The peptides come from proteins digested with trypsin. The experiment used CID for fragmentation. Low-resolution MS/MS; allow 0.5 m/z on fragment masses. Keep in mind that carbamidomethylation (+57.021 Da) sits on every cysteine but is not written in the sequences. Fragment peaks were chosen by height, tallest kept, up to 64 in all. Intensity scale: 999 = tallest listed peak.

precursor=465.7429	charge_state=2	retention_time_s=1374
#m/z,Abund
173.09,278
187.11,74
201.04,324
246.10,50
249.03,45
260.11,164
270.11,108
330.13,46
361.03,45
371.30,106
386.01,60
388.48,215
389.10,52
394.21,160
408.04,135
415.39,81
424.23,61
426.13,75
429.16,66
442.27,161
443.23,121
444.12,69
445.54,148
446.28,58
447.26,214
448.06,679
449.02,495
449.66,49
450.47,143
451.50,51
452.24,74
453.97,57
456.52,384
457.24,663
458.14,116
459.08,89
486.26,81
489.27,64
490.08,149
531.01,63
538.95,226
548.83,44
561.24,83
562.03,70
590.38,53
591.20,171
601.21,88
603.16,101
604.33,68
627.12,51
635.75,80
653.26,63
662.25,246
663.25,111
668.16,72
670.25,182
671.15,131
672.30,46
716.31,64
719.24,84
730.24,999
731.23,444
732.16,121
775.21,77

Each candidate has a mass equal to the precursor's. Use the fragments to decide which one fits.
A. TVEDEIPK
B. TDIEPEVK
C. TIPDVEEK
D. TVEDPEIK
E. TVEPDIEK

D, TVEDPEIK. Matched b and y fragment ions: 7 for A, 5 for B, 2 for C, 10 for D and 6 for E.

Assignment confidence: 0.99
Peak identities:
a2 173.09
b2 201.04
y2 260.11
b3 330.13
y3 389.10
y7^2 415.39
parent-H2O^2 456.52
y4 486.26
y5 601.21
b6-H2O 653.26
y6 730.24
y6 M+1 731.23